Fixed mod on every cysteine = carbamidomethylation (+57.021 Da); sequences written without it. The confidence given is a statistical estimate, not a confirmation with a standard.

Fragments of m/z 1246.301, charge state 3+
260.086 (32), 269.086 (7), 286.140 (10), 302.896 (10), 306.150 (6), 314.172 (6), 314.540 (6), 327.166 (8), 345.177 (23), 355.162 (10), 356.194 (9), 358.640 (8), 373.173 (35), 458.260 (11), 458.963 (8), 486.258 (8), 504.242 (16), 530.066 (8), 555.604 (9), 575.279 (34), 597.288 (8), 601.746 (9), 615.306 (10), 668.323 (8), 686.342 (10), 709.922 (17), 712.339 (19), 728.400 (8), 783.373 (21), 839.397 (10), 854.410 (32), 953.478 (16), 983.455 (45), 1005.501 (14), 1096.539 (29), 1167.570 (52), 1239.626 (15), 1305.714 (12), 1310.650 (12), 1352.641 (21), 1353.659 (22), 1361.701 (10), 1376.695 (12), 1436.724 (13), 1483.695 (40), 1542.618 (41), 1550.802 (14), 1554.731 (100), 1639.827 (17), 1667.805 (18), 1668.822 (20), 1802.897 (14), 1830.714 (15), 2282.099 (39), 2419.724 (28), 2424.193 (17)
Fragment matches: {"y5": 504.242, "y6 +A": 575.279, "y7 +H": 712.339, "y8 +A": 783.373, "y9 +A": 854.410, "y10 +E": 983.455, "y11 +I": 1096.539, "y12 +A": 1167.570, "y14 +NA": 1352.641, "y15 +M": 1483.695, "y16 +A": 1554.731, "y17 +L": 1667.805, "y23": 2282.099, "b3 +SDG": 260.086, "b4 +L": 373.173, "b5 +L": 486.258, "b6 +E": 615.306, "b7 +A": 686.342, "y26-NH3^2+": 1310.650, "b4-H2O": 355.162, "b6-H2O": 597.288, "b7-H2O": 668.323, "a4": 345.177, "a5": 458.260, "int. DGL": 286.140, "int. LEA": 314.172, "int. IQN": 356.194, "y17 iso1": 1668.822}
Possible sequences:
* SDGLLEASTIIQNIASQTNLLAMNAAIEAAHAGNEGK, probability 99%
Chemical formula: C157H262N46O57S | Calculated mass: 3735.8738 Da | Explained intensity: 64% | Cleavages seen: 18 of 36 | Precursor neutral mass: 3735.881 Da | Order taken from the database: S1-G3, S8-I14, A15-L20, N24-A25, G33-K37

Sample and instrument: Sample details: organism: Treponema phagedenis; material: cell pellet. The enzyme used for digestion was trypsin. The measurements were made on Q Exactive.